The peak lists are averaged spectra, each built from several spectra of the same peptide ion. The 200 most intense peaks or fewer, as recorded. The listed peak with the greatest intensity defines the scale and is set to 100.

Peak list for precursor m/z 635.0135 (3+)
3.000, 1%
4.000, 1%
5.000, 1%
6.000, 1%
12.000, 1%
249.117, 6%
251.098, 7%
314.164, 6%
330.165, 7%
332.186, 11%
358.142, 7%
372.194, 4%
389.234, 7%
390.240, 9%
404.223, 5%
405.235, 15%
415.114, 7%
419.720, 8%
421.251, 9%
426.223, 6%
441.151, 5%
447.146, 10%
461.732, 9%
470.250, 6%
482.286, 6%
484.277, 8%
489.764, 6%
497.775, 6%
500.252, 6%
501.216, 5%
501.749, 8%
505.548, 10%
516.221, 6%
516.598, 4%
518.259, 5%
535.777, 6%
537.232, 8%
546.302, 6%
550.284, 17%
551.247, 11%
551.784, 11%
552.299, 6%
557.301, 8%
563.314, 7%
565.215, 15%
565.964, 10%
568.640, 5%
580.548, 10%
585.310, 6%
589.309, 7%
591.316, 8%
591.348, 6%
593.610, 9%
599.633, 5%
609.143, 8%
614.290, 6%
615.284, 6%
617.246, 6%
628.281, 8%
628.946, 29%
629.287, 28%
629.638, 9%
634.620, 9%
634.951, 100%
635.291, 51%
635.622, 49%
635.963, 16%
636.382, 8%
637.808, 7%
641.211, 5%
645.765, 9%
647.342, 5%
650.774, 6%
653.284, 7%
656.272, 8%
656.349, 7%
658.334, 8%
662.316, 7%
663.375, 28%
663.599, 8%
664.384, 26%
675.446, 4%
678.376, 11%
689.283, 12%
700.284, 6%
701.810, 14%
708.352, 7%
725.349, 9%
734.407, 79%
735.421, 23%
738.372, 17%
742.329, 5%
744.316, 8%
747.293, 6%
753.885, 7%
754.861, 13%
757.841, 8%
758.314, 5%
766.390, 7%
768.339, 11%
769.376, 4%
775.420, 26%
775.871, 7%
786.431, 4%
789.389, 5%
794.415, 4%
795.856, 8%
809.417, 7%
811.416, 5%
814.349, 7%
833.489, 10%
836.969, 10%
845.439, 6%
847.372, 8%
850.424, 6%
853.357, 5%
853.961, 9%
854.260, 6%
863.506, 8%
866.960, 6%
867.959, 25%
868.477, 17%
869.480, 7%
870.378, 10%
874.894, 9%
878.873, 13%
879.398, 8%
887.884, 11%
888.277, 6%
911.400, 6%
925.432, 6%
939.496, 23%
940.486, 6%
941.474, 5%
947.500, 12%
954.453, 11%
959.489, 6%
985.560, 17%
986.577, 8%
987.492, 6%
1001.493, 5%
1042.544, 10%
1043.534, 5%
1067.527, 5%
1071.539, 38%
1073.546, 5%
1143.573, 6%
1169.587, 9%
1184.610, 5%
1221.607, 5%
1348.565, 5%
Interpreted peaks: 314.164 (ALE internal) | 332.186 (y5^2) | 404.223 (y3-NH3) | 421.251 (y3) | 470.250 (b10^2) | 535.777 (b11^2) | 550.284 (y4) | 585.310 (b12^2) | 591.348 (b6) | 663.375 (y5) | 678.376 (b7) | 725.349 (y13^2) | 734.407 (y6) | 735.421 (y6+i) | 753.885 (y14^2) | 833.489 (y7) | 866.960 (y16^2) | 939.496 (b10) | 940.486 (b10+i) | 947.500 (y8-NH3) | 1169.587 (b12)
Best candidate: AVILGHSFGGMVALEFVR, firm, 99%
Calculated mass: 1902.0186 Da

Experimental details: Source organism: Zea mays. MS2 fragmentation method: CID.